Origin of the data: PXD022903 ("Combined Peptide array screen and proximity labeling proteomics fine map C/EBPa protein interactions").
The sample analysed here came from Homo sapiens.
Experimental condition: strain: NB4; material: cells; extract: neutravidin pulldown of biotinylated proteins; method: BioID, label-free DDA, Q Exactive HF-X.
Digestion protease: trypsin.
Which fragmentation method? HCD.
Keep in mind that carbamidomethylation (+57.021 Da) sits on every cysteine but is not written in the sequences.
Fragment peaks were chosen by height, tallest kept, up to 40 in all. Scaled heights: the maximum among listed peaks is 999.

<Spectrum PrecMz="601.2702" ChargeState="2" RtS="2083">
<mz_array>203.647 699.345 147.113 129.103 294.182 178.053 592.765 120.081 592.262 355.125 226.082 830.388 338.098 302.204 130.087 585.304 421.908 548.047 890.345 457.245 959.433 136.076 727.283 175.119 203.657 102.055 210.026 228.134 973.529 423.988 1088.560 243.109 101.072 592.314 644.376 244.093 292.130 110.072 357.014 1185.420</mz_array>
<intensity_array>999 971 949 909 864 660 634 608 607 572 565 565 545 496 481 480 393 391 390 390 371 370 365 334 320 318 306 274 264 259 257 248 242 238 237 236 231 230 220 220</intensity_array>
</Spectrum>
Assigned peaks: y1 +K (147.113) | y2 +F (294.182) | y3 +Y (457.245) | y5 +GA (585.304) | y6 +N (699.345) | y7 +M (830.388) | y8 +E (959.433) | b2 +QN (243.109) | y1-H2O (129.103) | y1-NH3 (130.087) | b2-NH3 (226.082) | b3-NH3 (355.125) | b7-H2O (727.283) | b8-H2O (890.345) | a1 (101.072) | parent-H2O²⁺ (592.262) | int NE (244.093) | int GAY (292.130) | immonium E (102.055) | immonium F (120.081) | immonium Y (136.076) | parent-H2O²⁺ 13C (592.765)
Rank 1: QNEMNGAYFK (secure)
Formula: C52H76N14O17S | Calculated monoisotopic mass: 1200.5234 Da | Explained intensity: 63% | Backbone bonds with an ion: 7 of 9 | Organism: Homo sapiens | Observed mass: 1200.526 Da | Order not fixed by the main ion series: Q1-N2, G6-A7